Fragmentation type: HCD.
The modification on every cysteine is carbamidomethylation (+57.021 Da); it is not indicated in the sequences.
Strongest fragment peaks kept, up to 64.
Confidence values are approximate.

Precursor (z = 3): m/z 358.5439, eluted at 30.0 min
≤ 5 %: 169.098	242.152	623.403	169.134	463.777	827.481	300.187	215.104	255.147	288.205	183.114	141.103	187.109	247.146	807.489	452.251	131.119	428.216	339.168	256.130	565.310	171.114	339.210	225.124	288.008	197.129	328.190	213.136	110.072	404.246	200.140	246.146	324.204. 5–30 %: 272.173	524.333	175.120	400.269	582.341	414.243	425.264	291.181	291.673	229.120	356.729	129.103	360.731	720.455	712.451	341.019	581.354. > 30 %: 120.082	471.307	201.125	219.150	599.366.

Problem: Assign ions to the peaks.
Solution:
175.120	y1
272.173	y2
400.269	y3
471.307	y4
599.366	y5
300.187	y5++
712.451	y6
356.729	y6++
827.481	y7
414.243	y7++
463.777	y8++
247.146	b2
255.147	y2-NH3
582.341	y5-NH3
291.673	y5-NH3++
219.150	a2
187.109	VD-CO internal
200.140	AK internal
201.125	DL-CO internal
215.104	VD internal
229.120	DL internal
242.152	LQ internal
328.190	VDL internal
428.216	DLQA internal
120.082	F immonium

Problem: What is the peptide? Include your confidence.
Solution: {"FVDLQAKPR": 0.99}

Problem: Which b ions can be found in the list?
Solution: b2.

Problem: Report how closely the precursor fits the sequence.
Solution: Since the calculated m/z is 358.5416, the error works out to +6.5 ppm.